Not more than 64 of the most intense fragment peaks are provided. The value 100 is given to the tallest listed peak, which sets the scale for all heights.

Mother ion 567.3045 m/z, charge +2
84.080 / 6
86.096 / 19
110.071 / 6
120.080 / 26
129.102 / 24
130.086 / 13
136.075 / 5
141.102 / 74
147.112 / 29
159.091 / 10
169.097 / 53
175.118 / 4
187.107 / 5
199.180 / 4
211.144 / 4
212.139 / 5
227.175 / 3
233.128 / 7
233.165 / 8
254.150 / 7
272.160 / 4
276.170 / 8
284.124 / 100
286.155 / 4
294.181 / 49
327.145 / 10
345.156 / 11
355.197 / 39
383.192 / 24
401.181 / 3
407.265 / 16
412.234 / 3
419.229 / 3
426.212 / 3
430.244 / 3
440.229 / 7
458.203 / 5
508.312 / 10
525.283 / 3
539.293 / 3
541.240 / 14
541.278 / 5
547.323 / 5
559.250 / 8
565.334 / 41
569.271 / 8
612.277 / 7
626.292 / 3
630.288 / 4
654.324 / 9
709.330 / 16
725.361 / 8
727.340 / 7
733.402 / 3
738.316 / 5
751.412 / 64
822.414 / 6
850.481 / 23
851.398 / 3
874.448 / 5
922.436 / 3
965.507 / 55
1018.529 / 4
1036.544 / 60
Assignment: PADVWGTIFK 0.99
Mods: none; Formula: C55H80N12O14; Residues whose order the peaks leave open: none
Fragment annotation:
y1	147.11
y2	294.18
y3	407.27
y4	508.31
y5	565.33
y6	751.41
y7	850.48
y8	965.51
y9	1036.54
b2	169.10
b3	284.12
b4	383.19
b5	569.27
b6	626.29
b7	727.34
y1-H2O	129.10
y1-NH3	130.09
y2-H2O	276.17
y5-H2O	547.32
y6-H2O	733.40
y9-H2O	1018.53
b7-H2O	709.33
b8-H2O	822.41
a2	141.10
a4	355.20
a5	541.28
int. GTI-H2O	254.15
int. GTI	272.16
int. VW	286.16
int. WGT-H2O	327.15
int. WGT	345.16
int. DVW	401.18
int. GTIF	419.23
int. DVWG	458.20
K-NH3 immonium	84.08
L/I immonium	86.10
F immonium	120.08
W immonium	159.09

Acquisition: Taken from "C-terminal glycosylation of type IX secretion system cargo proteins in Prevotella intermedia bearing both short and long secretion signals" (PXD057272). The sample analysed here came from Prevotella intermedia ATCC 25611 = DSM 20706. Recorded for this sample: strain: ATCC 25611; medium: brain-heart infusion and tryptic soy broth with hemin, vitamin K and cysteine; time: 24 h growth. Digested with trypsin. The data come from Orbitrap Fusion Lumos.